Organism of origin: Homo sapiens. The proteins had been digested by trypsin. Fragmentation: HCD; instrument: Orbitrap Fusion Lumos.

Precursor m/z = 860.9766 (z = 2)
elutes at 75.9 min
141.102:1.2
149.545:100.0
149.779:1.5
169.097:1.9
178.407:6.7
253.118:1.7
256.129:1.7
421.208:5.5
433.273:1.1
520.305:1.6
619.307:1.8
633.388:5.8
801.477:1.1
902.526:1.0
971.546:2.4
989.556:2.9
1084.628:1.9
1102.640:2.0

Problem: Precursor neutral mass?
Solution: Evaluating 2 × (m/z − 1.00728) gives 1719.939 Da.

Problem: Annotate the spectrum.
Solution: 253.12 (y2 +SF), 421.21 (y4 +PA), 619.31 (y6 +PT), 433.27 (b1 +(+304.21)-Q), 520.31 (b2 +S), 633.39 (b3 +L), 801.48 (b5 +PA), 902.53 (b6 +T), 989.56 (b7 +S), 1102.64 (b8 +I), 971.55 (b7-H2O), 1084.63 (b8-H2O), 256.13 (int PAS)

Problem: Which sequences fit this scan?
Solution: (+304.21)-QSLPATSIPTPASF
Conf.: 99%